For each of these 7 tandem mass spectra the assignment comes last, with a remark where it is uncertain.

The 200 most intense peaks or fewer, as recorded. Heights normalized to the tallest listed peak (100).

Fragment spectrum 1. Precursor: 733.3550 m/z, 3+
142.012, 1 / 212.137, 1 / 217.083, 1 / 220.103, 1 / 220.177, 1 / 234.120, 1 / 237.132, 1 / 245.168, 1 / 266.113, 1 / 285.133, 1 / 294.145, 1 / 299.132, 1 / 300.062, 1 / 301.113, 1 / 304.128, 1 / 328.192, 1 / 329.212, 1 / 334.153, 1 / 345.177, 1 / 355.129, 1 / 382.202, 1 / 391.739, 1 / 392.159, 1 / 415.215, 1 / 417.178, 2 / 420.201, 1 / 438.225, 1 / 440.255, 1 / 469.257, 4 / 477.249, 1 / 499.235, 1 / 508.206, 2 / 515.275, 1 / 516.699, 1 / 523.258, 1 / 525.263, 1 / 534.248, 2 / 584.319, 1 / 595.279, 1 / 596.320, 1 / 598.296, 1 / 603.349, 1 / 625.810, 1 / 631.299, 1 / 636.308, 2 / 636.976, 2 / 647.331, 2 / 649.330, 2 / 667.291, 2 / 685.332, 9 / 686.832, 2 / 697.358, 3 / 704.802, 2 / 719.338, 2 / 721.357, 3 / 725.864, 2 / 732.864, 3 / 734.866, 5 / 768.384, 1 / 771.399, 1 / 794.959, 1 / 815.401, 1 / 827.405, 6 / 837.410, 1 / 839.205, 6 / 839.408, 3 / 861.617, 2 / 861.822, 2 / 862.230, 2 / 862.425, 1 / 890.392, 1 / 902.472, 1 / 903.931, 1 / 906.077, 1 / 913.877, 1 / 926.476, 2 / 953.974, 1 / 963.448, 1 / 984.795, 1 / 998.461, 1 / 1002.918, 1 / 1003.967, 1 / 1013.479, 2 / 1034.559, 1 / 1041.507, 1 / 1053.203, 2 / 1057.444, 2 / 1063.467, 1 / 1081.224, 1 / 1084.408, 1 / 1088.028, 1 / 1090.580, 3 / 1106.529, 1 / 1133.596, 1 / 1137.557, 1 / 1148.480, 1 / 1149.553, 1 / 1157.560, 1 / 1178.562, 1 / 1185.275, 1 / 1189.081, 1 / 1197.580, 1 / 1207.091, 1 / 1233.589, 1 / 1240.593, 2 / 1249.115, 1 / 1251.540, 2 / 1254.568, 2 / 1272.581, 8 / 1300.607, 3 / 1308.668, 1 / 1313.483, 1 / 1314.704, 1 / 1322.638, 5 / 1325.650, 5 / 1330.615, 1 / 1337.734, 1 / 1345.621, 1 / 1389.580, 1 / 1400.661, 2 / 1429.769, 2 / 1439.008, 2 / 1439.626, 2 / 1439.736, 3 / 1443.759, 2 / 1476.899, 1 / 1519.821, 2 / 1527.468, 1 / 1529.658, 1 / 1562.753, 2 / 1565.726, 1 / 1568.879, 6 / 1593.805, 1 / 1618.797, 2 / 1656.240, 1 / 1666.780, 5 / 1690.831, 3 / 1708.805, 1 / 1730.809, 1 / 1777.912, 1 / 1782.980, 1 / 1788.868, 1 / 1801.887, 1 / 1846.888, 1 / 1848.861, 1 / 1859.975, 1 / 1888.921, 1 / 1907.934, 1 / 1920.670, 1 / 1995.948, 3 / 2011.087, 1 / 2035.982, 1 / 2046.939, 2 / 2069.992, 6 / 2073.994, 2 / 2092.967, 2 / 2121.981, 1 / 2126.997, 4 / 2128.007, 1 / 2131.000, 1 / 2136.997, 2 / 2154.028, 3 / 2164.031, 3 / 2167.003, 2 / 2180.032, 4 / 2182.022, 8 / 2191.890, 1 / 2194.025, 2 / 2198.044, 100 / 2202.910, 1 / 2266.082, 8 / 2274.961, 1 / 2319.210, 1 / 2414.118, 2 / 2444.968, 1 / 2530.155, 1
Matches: {"AGYTDKVVIGMDVAASEFFR plus a sodium ion in place of a proton (+21.982 Da), site not determined": "probable"}
What each peak is: 469.26 y3+, 508.21 b5+, 598.30 y4+, 636.31 b6+, 685.33 y5+, 827.41 y7+, 837.41 y15-NH3++, 926.48 y8+, 953.97 y17++, 1003.97 b19-NH3++, 1063.47 y9+, 1251.54 y11+, 1254.57 b12-H2O+, 1272.58 b12+, 1562.75 y14+, 1690.83 y15+, 1788.87 y16-NH3+, 1888.92 y17-H2O+, 2069.99 y18+, 2127.00 y19+, 2128.01 y19+ isotope, 2198.04 precursor+

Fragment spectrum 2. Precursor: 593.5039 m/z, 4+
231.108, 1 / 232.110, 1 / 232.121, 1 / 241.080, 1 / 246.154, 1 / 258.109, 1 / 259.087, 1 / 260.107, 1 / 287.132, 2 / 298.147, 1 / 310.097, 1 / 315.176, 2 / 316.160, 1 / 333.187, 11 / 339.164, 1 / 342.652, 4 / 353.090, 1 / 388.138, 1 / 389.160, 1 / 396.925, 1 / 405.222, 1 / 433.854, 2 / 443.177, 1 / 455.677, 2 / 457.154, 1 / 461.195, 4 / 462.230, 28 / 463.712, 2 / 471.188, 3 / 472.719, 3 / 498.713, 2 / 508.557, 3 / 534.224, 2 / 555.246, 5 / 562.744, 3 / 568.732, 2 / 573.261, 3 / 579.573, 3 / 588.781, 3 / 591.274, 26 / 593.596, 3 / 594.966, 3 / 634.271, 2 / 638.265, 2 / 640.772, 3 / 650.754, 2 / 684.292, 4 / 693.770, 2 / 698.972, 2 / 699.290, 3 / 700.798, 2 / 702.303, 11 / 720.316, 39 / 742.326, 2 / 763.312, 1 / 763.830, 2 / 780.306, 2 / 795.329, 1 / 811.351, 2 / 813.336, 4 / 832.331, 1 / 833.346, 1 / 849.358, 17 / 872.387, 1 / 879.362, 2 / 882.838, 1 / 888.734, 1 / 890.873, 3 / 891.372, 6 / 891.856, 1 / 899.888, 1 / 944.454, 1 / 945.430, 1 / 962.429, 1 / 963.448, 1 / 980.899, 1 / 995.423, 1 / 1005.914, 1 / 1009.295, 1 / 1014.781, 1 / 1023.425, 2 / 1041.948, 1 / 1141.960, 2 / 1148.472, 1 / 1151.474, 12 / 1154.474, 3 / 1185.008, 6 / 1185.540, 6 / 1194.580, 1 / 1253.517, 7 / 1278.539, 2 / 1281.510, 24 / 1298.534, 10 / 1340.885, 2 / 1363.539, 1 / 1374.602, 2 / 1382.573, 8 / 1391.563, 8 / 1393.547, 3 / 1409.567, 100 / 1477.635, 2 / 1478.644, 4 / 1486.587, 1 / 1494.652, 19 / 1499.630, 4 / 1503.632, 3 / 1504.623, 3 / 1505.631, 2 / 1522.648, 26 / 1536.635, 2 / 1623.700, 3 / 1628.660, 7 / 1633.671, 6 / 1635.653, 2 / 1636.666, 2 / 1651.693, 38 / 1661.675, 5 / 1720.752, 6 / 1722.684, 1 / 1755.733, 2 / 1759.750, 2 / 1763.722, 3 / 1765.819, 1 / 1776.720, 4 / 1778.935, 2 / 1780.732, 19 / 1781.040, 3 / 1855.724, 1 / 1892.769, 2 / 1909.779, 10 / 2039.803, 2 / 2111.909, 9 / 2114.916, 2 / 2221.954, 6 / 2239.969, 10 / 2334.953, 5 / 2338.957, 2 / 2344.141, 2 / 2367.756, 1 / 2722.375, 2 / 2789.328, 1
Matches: {"MQQNIQELEEQLEEEESAR, carrying a calcium ion in place of two protons (+37.947 Da) at an undetermined site": "probable"}
What each peak is: 232.11 a2+, 246.15 y2+, 258.11 QE internal, 260.11 b2+, 287.13 y5-H2O++, 315.18 y3-H2O+, 316.16 y3-NH3+, 333.19 y3+, 388.14 EEE internal, 462.23 y4+, 472.72 y8-H2O++, 573.26 y5-H2O+, 591.27 y5+, 693.77 y11++, 702.30 y6-H2O+, 720.32 y6+, 832.33 y7-NH3+, 849.36 y7+, 872.39 b7+, 1253.52 a10+, 1281.51 b10+, 1391.56 b11-H2O+, 1409.57 b11+, 1494.65 a12+, 1499.63 y12+, 1522.65 b12+, 1623.70 a13+, 1628.66 y13+, 1633.67 b13-H2O+, 1651.69 b13+, 1763.72 b14-NH3+, 1780.73 b14+, 1892.77 b15-NH3+, 1909.78 b15+, 2111.91 y17+, 2221.95 y18-H2O+, 2239.97 y18+

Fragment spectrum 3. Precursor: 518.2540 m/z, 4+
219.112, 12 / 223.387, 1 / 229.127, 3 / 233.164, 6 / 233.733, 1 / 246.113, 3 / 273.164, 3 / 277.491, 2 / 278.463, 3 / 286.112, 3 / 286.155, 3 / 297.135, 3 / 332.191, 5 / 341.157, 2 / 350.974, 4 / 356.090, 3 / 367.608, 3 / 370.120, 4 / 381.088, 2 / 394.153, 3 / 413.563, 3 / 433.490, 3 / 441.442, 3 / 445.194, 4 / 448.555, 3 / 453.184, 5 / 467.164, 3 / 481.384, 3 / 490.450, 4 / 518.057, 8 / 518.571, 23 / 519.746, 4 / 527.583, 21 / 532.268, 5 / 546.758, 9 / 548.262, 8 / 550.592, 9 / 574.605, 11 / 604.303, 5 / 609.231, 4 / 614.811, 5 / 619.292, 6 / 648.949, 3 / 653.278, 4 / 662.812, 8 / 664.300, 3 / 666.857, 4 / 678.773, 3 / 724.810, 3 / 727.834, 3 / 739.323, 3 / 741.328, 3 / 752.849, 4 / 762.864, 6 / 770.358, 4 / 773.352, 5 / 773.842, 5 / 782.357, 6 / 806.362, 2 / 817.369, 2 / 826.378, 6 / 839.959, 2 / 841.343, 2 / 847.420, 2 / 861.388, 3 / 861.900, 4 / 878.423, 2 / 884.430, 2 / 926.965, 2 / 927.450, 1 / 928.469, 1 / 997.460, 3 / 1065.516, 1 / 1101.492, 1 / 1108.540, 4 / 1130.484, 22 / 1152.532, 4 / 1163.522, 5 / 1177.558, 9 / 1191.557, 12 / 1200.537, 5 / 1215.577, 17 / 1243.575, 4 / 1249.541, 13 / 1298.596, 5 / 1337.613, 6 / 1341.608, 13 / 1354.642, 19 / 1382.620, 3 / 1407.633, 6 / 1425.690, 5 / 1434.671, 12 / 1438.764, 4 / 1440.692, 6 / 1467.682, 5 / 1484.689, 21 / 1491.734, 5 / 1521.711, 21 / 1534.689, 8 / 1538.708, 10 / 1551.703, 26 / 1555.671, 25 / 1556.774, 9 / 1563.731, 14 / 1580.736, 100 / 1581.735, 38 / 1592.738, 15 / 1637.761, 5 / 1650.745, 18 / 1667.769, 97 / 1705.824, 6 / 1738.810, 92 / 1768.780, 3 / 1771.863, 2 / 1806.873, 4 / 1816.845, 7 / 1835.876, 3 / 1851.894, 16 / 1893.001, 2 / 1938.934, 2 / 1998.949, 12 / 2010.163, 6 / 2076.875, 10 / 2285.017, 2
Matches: none found

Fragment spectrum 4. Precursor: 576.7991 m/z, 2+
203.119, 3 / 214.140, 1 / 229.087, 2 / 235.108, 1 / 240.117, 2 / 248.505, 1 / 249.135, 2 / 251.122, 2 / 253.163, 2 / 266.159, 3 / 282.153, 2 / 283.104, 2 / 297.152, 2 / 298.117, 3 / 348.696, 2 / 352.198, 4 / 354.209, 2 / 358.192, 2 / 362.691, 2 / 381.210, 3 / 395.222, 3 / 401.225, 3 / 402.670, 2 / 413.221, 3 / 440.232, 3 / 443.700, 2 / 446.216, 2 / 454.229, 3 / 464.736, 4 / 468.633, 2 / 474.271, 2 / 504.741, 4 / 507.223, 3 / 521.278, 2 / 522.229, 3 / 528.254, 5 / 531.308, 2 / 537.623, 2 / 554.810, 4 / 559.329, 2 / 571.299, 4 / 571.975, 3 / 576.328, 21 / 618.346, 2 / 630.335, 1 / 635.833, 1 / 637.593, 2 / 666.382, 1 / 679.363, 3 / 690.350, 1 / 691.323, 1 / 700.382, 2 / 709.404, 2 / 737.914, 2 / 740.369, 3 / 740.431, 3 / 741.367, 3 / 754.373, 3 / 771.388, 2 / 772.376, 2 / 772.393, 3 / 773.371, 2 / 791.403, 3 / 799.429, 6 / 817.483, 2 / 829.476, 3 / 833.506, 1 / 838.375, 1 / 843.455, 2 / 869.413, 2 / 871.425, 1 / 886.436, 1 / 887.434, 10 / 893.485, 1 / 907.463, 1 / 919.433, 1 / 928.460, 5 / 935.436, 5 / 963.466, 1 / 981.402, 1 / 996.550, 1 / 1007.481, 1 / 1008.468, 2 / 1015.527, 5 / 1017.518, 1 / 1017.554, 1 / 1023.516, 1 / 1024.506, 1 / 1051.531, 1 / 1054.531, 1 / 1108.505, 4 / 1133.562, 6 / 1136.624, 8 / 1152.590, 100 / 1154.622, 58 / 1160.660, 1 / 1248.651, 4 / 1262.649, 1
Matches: {"HKFDLMYAK": "probable"}
Modified residues: none
Matched intensity: 12%
What each peak is: 249.14 b2-NH3+, 266.16 b2+, 381.21 y3+, 395.22 b3-H2O+, 413.22 b3+, 528.25 b4+, 740.37 y6+, 754.37 b6-H2O+, 772.38 b6+, 869.41 y7-H2O+, 887.43 y7+, 935.44 b7+, 1015.53 y8+

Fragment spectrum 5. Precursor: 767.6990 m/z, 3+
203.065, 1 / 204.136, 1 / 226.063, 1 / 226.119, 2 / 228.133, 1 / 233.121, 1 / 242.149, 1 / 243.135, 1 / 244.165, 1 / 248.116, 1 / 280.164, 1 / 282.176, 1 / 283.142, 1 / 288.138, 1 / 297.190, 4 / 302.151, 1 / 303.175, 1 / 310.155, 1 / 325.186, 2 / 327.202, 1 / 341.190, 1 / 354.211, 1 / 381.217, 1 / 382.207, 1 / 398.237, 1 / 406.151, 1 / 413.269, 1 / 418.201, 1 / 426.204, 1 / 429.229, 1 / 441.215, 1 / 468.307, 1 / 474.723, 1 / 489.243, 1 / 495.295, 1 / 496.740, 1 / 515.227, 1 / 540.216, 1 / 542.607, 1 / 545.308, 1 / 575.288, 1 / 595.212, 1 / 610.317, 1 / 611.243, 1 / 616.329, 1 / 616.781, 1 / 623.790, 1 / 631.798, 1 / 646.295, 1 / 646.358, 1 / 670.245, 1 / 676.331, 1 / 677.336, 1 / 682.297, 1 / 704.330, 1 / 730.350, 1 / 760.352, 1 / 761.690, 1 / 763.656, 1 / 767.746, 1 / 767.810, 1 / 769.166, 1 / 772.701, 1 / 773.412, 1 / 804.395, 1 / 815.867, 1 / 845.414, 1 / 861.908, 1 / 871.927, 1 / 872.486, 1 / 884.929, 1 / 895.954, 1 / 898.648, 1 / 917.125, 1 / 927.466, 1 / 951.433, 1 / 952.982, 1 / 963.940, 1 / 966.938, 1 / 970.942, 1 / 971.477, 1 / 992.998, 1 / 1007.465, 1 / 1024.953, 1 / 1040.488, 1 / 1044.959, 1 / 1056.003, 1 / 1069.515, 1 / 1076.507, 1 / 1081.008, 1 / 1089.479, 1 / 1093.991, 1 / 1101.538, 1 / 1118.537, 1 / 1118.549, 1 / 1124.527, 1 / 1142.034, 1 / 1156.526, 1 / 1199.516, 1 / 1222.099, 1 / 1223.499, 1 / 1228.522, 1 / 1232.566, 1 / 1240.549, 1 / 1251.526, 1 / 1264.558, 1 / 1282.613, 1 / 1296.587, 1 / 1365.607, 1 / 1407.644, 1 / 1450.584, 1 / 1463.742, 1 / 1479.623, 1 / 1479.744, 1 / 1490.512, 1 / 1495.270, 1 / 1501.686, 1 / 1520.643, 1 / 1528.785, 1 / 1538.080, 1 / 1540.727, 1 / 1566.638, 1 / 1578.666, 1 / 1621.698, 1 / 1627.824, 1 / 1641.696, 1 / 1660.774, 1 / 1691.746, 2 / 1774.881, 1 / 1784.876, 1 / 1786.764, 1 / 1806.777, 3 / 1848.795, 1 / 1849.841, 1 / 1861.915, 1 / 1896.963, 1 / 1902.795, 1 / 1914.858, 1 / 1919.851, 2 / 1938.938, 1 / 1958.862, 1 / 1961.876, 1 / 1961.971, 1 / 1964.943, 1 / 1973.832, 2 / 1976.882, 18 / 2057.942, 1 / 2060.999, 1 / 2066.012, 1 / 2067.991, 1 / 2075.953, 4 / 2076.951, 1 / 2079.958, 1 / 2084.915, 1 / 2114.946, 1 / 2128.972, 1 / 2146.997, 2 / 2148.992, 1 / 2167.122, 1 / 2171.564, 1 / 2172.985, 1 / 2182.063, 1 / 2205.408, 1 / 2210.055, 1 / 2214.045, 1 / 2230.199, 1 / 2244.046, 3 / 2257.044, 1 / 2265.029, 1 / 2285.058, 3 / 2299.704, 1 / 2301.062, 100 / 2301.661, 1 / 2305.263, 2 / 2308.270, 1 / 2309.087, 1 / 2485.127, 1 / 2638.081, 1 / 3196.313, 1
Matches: {"GPAVGIDLGTTYSC[Carbamidomethyl]VGVFQHGK plus a potassium ion in place of a proton (+37.956 Da), site not determined": "uncertain"}
What each peak is: 204.14 y2+, 226.12 b3+, 228.13 AVG internal, 297.19 a4+, 325.19 b4+, 341.19 y3+, 354.21 a5+, 382.21 b5+, 495.30 b6+, 616.33 y5+, 761.69 precursor-H2O+++, 951.43 y17-H2O++, 1040.49 b20-H2O++, 1118.54 y10+, 1264.56 y11-NH3+, 1365.61 y12-NH3+, 1540.73 y14+, 1806.78 y16+, 1919.85 y17+, 1958.86 y18-H2O+, 1976.88 y18+, 2057.94 y19-H2O+, 2075.95 y19+, 2076.95 y19+ isotope, 2079.96 b20-H2O+, 2128.97 y20-H2O+, 2147.00 y20+, 2244.05 y21+, 2301.06 precursor+

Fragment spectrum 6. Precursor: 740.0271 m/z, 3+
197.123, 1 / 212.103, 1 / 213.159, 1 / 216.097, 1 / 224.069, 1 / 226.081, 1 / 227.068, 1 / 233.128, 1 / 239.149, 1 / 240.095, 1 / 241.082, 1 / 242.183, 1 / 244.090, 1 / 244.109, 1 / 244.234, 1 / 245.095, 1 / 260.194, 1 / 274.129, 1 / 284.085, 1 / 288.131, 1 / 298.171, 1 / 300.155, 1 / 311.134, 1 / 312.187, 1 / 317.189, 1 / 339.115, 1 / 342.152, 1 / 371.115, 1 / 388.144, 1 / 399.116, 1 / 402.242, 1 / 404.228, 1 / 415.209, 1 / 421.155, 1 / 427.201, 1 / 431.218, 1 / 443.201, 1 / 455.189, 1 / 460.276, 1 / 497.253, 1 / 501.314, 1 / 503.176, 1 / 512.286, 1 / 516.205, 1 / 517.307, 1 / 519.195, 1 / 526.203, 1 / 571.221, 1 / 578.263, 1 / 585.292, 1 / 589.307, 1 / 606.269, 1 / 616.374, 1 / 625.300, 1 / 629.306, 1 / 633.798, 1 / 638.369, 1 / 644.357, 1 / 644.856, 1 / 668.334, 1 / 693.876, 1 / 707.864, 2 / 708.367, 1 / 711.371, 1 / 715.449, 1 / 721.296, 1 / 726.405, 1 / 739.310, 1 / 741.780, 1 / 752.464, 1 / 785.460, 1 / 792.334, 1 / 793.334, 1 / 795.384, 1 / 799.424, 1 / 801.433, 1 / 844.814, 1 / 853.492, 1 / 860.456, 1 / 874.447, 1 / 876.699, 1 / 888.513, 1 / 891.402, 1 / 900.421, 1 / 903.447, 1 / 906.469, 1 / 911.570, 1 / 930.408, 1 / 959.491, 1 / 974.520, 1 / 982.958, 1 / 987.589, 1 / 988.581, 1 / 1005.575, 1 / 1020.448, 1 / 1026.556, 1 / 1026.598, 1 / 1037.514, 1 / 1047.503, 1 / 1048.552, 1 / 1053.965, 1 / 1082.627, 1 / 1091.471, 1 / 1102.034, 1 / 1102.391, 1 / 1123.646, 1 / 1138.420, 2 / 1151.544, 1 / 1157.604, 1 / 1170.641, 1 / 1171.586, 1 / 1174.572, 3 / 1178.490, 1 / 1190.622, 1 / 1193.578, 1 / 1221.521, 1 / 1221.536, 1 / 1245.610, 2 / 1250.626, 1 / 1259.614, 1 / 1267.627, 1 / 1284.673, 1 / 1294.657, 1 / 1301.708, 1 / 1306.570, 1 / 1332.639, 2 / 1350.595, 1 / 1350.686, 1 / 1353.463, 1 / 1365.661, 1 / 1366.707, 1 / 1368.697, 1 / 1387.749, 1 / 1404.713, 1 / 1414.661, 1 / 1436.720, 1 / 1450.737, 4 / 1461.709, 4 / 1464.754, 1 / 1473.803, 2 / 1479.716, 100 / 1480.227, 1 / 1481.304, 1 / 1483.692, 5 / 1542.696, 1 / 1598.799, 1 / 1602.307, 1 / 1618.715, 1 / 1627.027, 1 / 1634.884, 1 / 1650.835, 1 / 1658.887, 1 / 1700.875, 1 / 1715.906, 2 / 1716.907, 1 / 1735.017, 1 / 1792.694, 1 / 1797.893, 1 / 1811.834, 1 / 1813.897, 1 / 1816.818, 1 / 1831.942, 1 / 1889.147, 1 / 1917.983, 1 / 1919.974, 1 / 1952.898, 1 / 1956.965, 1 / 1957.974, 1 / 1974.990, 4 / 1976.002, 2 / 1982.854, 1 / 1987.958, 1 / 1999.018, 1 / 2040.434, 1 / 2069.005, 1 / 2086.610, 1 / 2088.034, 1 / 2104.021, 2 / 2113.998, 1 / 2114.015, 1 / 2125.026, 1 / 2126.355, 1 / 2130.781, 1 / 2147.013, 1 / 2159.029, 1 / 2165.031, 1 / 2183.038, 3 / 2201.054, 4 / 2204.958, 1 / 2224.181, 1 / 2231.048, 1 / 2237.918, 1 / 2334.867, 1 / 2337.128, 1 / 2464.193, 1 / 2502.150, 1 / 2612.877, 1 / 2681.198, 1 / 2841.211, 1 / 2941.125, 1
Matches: {"NEGSDGGQSVYHVHLHVLGGR": "favoured"}
What each peak is: 216.10 a2+, 226.08 b2-H2O+, 227.07 b2-NH3+, 244.09 b2+, 245.10 b2+ isotope, 284.09 b3-NH3+, 371.12 b4-NH3+, 388.14 b4+, 402.24 y4+, 501.31 y5+, 503.18 b5+, 638.37 y6+, 644.36 y11++, 644.86 y11++ isotope, 801.43 y14++, 888.51 y8+, 959.49 y18++, 987.59 y9+, 1473.80 y13+, 1658.89 y15+, 1715.91 y16+, 1716.91 y16+ isotope, 1813.90 y17-NH3+, 1816.82 b17+, 1956.97 y19-H2O+, 1957.97 y19-NH3+, 1974.99 y19+, 1976.00 y19+ isotope, 2104.02 y20+

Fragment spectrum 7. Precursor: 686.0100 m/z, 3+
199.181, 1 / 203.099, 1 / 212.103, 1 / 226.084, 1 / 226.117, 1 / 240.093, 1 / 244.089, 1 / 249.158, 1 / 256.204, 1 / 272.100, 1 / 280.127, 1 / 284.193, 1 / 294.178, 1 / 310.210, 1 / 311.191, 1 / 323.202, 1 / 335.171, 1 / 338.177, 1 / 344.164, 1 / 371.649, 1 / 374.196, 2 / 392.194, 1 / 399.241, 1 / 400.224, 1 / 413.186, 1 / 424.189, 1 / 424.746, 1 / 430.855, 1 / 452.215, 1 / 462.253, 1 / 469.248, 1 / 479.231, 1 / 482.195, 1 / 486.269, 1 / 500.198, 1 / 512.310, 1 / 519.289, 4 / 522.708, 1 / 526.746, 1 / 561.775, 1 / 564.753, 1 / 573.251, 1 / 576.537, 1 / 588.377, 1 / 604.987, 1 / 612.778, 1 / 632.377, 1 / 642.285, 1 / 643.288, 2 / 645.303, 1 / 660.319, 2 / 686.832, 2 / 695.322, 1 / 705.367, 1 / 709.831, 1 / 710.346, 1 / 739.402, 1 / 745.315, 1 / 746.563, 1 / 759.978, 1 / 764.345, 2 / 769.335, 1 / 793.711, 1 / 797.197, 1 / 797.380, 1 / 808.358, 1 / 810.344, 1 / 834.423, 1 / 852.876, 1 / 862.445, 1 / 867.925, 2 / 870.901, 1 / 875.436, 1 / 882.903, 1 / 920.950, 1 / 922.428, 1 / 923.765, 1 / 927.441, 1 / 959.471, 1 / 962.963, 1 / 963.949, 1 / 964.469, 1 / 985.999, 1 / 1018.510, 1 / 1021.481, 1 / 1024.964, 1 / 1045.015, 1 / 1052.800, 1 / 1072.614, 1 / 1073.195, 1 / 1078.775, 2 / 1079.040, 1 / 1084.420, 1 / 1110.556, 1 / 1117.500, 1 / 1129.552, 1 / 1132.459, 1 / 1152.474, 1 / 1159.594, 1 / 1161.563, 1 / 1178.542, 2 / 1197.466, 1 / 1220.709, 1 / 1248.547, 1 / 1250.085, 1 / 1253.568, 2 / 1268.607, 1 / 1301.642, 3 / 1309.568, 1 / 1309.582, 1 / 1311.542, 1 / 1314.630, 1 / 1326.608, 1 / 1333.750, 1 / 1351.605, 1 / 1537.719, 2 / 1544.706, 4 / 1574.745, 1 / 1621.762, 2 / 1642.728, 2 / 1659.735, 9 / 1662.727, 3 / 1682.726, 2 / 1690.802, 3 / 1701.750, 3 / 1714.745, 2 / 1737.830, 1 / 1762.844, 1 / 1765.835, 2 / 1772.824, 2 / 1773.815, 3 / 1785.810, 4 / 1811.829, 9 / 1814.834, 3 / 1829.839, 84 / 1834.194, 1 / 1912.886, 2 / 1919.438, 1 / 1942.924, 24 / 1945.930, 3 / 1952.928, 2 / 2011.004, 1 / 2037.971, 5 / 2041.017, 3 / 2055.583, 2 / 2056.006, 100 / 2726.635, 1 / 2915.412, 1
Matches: {"IIGLDQVAGMSETALPGAFK with a calcium ion in place of two protons (+37.947 Da); the site is not settled": "uncertain"}
What each peak is: 199.18 a2+, 226.12 PGA internal, 256.20 a3+, 284.19 b3+, 294.18 y2+, 512.31 b5+, 519.29 y5+, 632.38 y6+, 764.35 y15-NH3++, 962.96 y19-H2O++, 1537.72 b15+, 1544.71 y15+, 1642.73 y16-NH3+, 1659.74 y16+, 1762.84 b18+, 1772.82 y17+, 1773.82 y17+ isotope, 1811.83 y18-H2O+, 1829.84 y18+, 1942.92 y19+, 2056.01 precursor+

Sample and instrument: This sample is of Homo sapiens origin. The study asks how hypoxia promotes glycolysis beyond HIF-1-driven transcription of glycolytic enzymes. Rate-limiting glycolytic enzymes were immunoprecipitated from Caco-2 intestinal epithelial cells kept in normoxia or hypoxia (1% O2), and their interactomes were analysed by mass spectrometry. Digest: trypsin. Acquisition instrument: Q Exactive. Processing: isotope clusters collapsed and converted to charge 1; other peaks left as measured.